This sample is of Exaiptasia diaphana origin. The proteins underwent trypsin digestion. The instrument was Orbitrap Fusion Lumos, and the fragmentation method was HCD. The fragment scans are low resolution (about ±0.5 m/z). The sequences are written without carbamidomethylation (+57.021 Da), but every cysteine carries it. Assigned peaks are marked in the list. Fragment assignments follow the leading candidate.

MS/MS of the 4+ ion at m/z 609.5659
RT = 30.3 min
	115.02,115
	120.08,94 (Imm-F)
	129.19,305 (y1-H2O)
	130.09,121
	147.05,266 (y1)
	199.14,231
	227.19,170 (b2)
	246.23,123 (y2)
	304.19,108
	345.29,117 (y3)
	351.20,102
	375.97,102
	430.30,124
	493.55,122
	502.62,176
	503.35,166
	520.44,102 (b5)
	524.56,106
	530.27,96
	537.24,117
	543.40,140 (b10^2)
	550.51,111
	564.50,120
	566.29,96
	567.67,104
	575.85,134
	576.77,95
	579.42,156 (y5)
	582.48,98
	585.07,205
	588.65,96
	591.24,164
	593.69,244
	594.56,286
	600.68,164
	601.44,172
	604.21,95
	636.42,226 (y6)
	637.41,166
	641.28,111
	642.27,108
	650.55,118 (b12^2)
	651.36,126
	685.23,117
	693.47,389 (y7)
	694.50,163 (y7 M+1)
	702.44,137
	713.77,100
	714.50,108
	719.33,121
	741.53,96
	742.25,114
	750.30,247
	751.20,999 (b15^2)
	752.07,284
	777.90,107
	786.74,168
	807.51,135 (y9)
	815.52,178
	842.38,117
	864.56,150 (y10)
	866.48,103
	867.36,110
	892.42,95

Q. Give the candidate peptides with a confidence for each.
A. ILVGHEGQHNTISGGAGGGGGSFVVK, probability 0.99

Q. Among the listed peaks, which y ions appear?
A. y1, y2, y3, y5, y6, y7, y9 and y10.

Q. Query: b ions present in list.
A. b2, b5, b10, b12 and b15.

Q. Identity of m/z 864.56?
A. m/z: 864.56 | Ion: y10 | Description: the last 10 residues (GGGGGSFVVK), charge 1+